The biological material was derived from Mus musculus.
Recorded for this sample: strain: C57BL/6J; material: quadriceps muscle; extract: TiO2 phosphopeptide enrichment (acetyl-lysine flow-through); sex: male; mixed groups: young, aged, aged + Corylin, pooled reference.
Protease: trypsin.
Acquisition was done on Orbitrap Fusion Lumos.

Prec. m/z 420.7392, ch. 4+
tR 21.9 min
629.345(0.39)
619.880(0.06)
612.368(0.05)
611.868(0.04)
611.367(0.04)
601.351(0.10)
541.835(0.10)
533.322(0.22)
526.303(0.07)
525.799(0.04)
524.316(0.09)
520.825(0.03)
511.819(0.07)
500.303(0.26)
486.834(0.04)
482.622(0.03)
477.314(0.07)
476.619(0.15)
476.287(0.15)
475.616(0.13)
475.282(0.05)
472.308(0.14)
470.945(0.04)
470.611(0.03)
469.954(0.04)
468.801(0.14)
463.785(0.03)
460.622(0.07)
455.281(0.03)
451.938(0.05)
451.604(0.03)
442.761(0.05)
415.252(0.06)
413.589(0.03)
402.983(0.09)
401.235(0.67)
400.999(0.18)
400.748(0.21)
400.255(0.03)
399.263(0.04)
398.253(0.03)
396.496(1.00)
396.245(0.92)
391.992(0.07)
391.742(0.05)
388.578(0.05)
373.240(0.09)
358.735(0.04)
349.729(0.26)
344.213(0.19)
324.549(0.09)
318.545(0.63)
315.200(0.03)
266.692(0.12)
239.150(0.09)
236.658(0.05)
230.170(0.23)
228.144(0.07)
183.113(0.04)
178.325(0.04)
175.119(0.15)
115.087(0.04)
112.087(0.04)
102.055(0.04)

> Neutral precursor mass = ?
1678.928 Da, the result of (m/z minus 1.00728) times 4.

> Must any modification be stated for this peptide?
Yes, the peptide carries a TMT 6/10/11-plex tag on the N-terminus, phosphorylation on S8 and a TMT 6/10/11-plex tag on K9.

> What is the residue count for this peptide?
10 residues in total.

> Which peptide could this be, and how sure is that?
(tmt)-NGVEVRPS(ph)K(tmt)R
Assignment confidence: very strong, 99%

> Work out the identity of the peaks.
| m/z | ion |
|---|---|
| 175.119 | y1 |
| 266.692 | y2 2+ |
| 526.303 | y6 2+ |
| 344.213 | b1 |
| 401.235 | b2 |
| 500.303 | b3 |
| 629.345 | b4 |
| 442.761 | b6 2+ |
| 349.729 | y4-H3PO4 2+ |
| 477.314 | y6-H3PO4 2+ |
| 541.835 | y7-H3PO4 2+ |
| 619.880 | y9-H3PO4 2+ |
| 525.799 | b8-H3PO4 2+ |
| 373.240 | a2 |
| 472.308 | a3 |
| 601.351 | a4 |
| 396.245 | precursor-H3PO4 4+ |
| 102.055 | Imm-E |
| 112.087 | Imm-R-NH3 |
| 230.170 | cleaved tag |
| 396.496 | precursor-H3PO4 4+ isotope |

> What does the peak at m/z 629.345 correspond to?
m/z: 629.345 | Ion: b4 | Description: the first 4 residues (NGVE), charge 1+

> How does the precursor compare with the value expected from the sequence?
Calculation gives m/z 420.7394, hence an error of -0.5 ppm.